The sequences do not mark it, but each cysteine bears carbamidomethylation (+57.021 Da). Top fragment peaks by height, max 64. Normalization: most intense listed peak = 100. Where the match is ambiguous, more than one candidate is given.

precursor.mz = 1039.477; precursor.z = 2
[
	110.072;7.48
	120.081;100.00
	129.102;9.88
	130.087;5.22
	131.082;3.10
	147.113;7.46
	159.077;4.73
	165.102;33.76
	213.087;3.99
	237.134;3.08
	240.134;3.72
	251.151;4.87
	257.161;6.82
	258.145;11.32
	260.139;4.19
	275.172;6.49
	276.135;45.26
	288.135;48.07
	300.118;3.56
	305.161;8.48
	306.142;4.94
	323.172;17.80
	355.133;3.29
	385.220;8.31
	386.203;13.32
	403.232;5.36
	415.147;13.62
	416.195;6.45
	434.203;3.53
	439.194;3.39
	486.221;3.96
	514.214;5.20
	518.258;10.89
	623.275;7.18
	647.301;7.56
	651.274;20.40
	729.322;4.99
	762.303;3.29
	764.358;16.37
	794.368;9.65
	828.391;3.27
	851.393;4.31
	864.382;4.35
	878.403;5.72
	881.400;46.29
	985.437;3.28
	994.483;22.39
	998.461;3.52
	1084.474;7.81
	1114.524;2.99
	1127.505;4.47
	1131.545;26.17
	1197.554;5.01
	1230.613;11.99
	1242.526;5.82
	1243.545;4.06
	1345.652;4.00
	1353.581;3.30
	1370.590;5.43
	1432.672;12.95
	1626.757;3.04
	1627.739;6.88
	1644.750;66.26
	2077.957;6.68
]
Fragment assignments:
120.081: immonium F
1644.750: y14+
288.135: b3-H2O+
881.400: y7+
276.135: int. FQ
1131.545: y9+
994.483: y8+
651.274: int. PDSDVH
415.147: int. PDSD
386.203: y3-NH3+
1432.672: y12+
1230.613: y10+
258.145: y2-NH3+
518.258: y4+
129.102: y1-H2O+
794.368: y6+
385.220: y3-H2O+
1084.474: b10+
647.301: y5+
110.072: immonium H
147.113: y1+
1627.739: y14-NH3+
257.161: y2-H2O+
2077.957: prec+
275.172: y2+
416.195: b4-H2O+
878.403: y15-NH3++
403.232: y3+
130.087: y1-NH3+
514.214: int. PDSDV
1197.554: b11+
306.142: b3+
251.151: int. HI
159.077: b2+
864.382: y7-NH3+
213.087: int. PD
300.118: int. PDS
434.203: b4+
439.194: int. SDVH
131.082: a2+
237.134: int. VH
1114.524: y9-NH3+
Call: GTFQPDSDVHISFEDQQK (confident)
Mods: none | Chemical formula: C90H132N24O33 | Calculated monoisotopic mass: 2076.9389 Da | Backbone bonds with an ion: 14 of 17 | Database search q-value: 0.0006 | Precursor neutral mass: 2076.939 Da | Order not shown by the fragments: G1-T2, P5-D6, S7-D8

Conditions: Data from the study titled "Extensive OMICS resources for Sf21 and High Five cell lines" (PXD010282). Species in the dataset: Spodoptera frugiperda and Trichoplusia ni. Sample conditions: strain: Sf21; material: cells; extract: tryptic peptides, high pH reversed-phase prefractionated; method: MaxQuant Andromeda peak list, HCD FTMS. Proteins were subjected to digestion with trypsin. Fragment peaks have been charge-reduced to 1+ wherever their charge could be determined.